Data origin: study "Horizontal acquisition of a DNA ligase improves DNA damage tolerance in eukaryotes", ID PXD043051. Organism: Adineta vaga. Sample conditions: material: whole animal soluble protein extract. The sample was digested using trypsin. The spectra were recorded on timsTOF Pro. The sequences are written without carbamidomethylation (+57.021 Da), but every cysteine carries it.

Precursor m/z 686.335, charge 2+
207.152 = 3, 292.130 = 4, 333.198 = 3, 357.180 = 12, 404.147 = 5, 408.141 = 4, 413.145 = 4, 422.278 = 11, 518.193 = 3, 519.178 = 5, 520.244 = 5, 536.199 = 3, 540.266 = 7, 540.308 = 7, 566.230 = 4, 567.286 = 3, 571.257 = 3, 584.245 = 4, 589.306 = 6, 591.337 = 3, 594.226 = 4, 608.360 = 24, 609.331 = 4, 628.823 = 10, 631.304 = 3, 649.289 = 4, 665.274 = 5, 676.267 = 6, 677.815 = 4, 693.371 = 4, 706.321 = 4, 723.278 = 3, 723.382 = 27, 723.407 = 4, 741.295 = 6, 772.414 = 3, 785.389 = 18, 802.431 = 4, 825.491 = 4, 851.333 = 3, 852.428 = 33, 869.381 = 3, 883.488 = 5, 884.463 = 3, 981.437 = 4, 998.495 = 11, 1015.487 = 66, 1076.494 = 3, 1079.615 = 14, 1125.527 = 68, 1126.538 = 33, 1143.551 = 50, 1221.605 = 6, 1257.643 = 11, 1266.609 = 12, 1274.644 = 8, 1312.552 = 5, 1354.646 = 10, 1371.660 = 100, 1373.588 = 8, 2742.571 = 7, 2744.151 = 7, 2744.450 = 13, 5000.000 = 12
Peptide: DIQYEDWFKK (prob. 0.99)
Monoisotopic mass: 1370.6507 Da
Intensity explained: 63%
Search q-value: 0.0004
Neutral mass: 1370.655 Da
Identified fragments: y3 at 422.278, y4 at 608.360, y5 at 723.382, y6 at 852.428, y7 at 1015.487, y8 at 1143.551, y9++ at 628.823, b3 at 357.180, b4 at 520.244, b5 at 649.289, y4-NH3 at 591.337, y8-H2O at 1125.527, y8-NH3 at 1126.538, precursor-NH3++ at 677.815, precursor at 1371.660, internal QY at 292.130, internal YED at 408.141, internal QYED at 536.199, internal YEDW at 594.226